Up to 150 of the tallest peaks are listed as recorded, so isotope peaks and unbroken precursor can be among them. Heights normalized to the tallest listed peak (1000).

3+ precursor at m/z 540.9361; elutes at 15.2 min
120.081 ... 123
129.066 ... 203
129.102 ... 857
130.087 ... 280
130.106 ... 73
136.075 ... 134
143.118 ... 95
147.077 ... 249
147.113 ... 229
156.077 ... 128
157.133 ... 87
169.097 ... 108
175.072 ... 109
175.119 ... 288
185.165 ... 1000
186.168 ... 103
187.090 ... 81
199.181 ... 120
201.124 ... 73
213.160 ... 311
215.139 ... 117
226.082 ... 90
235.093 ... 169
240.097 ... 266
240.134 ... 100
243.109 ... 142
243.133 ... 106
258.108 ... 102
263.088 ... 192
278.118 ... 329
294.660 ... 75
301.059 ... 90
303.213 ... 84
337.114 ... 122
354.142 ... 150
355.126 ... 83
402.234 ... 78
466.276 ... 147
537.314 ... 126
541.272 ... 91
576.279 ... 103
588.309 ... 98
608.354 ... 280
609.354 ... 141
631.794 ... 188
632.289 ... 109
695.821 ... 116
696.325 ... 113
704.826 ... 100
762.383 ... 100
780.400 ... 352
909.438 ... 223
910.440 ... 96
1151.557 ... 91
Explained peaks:
129.102: y1-H2O
130.087: y1-NH3
130.106: y1-H2O M+1
136.075: imm. Y
147.113: y1
185.165: a2
186.168: a2 M+1
213.160: b2
215.139: int. LE-CO
240.097: int. EQ-H2O
243.109: int. QN
243.133: int. LE
258.108: int. EQ
303.213: y2
466.276: y3
537.314: y4
576.279: y10^2
608.354: y5
609.354: y5 M+1
631.794: y11-NH3^2
695.821: y12-H2O^2
696.325: y12-H2O^2 M+1
704.826: y12^2
762.383: y7-H2O
780.400: y7
909.438: y8
910.440: y8 M+1
1151.557: y10
Likeliest peptide: VLEQNQEGDAAYRK, probability 99%
Molecular formula: C68H109N21O25 | Theoretical neutral mass: 1619.7903 Da | Mass error: -2.4 ppm | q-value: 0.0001 | Protein match: Methylglutaconyl-CoA hydratase, mitochondrial (Auh, Q9JLZ3) | Location: 232-245 | Taxon: Mus musculus | Order not shown by the fragments: V1-L2, E3-Q4, N5-Q6, G8-D9

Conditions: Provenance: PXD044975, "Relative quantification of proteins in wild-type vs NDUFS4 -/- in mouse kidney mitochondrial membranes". Species of origin: Mus musculus. Recorded for this sample: material: kidney mitochondrial membranes; genotype: Ndufs4 knockout (-/-); health: Leigh syndrome model; time: age 4-5 weeks. The digesting enzyme was trypsin. Mass spectrometer Q Exactive HF, fragmentation HCD.